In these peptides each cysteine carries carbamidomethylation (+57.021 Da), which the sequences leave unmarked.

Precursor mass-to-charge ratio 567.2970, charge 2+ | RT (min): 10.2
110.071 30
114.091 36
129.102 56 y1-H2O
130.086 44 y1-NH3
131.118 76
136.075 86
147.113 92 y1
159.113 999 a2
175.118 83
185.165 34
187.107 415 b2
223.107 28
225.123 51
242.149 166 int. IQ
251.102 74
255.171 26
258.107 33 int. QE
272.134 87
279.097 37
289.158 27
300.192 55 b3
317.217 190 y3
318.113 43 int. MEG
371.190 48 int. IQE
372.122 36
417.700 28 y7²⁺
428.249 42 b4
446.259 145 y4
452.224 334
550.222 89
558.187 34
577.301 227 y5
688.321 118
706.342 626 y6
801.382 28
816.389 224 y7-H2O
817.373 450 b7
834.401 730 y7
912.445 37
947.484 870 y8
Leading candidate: SVIQEMEGLK
P(correct): 99%
Mods: none
Theoretical neutral mass: 1132.5798 Da
Share of listed intensity explained: 80%
Bonds covered: 7 of 9
Precursor neutral mass: 1132.579 Da

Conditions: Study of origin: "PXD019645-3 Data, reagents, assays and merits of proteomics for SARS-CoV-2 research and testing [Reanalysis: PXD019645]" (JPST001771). Recorded for this sample: material: cells. Proteolysis was carried out with trypsin. The data come from Orbitrap Fusion Lumos.